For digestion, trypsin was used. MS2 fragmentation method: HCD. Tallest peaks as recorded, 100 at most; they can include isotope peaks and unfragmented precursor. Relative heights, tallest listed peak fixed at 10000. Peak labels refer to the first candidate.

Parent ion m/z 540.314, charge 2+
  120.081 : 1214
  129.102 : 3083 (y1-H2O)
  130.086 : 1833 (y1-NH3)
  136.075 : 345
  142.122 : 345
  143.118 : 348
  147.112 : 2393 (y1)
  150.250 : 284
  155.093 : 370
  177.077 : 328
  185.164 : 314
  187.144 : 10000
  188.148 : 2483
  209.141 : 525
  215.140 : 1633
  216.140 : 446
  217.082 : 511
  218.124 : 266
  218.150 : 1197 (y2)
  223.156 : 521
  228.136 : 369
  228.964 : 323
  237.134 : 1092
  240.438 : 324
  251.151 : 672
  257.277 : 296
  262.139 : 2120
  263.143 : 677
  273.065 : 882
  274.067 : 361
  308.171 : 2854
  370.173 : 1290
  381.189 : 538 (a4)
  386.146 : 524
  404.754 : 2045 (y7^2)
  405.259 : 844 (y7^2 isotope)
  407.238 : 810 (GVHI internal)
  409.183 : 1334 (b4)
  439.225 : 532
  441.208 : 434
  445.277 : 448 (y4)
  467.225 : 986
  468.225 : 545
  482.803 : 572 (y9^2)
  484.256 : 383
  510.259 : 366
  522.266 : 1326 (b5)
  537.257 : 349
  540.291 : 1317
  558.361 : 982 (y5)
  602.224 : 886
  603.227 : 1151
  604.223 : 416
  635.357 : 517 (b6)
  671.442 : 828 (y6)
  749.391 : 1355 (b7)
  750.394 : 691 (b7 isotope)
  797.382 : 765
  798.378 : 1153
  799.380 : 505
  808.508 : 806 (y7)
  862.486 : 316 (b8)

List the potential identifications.
* DGVHIINLAK - 99%

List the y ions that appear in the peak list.
y1, y2, y4, y5, y6, y7 and y9.